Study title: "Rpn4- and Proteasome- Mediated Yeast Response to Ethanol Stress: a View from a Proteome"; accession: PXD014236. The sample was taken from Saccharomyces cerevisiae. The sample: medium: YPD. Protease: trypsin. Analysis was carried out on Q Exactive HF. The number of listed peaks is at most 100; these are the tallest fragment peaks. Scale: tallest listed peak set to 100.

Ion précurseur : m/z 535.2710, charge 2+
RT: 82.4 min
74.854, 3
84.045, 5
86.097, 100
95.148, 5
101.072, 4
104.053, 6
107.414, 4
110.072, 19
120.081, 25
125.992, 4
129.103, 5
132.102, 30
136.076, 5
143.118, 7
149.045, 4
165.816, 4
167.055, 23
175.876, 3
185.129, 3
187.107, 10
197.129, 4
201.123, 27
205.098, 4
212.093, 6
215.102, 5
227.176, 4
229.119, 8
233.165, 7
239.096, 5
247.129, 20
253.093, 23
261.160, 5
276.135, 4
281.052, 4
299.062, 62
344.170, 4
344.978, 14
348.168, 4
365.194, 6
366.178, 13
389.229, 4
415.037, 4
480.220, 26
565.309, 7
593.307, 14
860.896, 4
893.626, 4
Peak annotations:
86.097,imm(L/I)
104.053,imm(M)
110.072,imm(H)
132.102,y1
187.107,VD-CO internal
215.102,VD internal
229.119,y2-H2O
247.129,y2
253.093,HD internal
348.168,b3-NH3
365.194,b3
366.178,LHD internal
480.220,b4
565.309,a5
593.307,b5
Top candidate: NLHDIMVDL [99%]
Modifications: none
Calculated mass: 1068.5274 Da
Error: +0.1 ppm
Matched intensity: 52%
Backbone bonds with an ion: 5 of 8
Source protein: Ribosome biogenesis protein RPF2 (RPF2, P36160)
Protein's organism: Saccharomyces cerevisiae
Measured neutral mass: 1068.527 Da